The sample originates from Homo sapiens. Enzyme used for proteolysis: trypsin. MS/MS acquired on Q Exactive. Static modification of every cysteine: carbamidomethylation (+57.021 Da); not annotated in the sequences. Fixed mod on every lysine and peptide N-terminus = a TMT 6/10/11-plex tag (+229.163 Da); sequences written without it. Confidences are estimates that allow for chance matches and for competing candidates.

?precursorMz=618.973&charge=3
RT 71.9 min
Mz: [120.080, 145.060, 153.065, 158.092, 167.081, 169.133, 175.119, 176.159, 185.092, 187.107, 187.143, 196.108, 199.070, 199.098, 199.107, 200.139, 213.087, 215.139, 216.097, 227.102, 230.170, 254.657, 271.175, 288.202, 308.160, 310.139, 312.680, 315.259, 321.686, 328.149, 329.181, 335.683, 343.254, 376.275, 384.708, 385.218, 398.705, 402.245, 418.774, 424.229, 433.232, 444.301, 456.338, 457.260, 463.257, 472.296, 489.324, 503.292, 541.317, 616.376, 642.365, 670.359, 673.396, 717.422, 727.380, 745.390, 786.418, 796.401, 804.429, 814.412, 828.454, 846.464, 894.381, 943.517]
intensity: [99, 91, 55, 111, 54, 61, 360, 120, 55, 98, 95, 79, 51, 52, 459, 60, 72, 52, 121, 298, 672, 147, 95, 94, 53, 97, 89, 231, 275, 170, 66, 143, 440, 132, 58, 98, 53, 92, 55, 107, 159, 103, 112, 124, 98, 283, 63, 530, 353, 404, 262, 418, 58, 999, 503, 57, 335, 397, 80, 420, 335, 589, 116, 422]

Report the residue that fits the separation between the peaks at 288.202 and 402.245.
Spacing 114.043 -> asparagine (N), residue mass 114.043.

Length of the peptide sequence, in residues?
It has 14 residues.

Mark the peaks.
717.422 [y(6)] | 230.170 [cleaved tag] | 846.464 [y(7)] | 503.292 [y(4)] | 727.380 [b(5)-H3PO4] | 199.107 [int. PE-CO] | 343.254 [b(1)] | 943.517 [y(8)] | 814.412 [b(6)-H3PO4] | 670.359 [b(4)-H3PO4] | 616.376 [y(5)] | 175.119 [y(1)] | 541.317 [b(3)-H3PO4] | 828.454 [y(7)-H2O] | 227.102 [int. PE] | 472.296 [b(2)] | 315.259 [a(1)] | 328.149 [int. PET] | 216.097 [int. TN] | 894.381 [b(6)-H2O] | 158.092 [y(1)-NH3] | 444.301 [a(2)] | 385.218 [y(3)-NH3] | 463.257 [y(8)-H2O(2+)] | 310.139 [int. PET-H2O] | 187.143 [int. TL-CO] | 271.175 [y(2)-NH3] | 288.202 [y(2)] | 402.245 [y(3)] | 145.060 [int. GS] | 329.181 [int. LTN] | 185.092 [int. SP] | 167.081 [int. SP-H2O] | 215.139 [int. TL]

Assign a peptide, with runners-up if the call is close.
  LES(ph)EGSPETLTNLR (confident)

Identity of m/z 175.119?
Ion: y(1). m/z: 175.119. Corresponds to the last residue (R), charge 1+.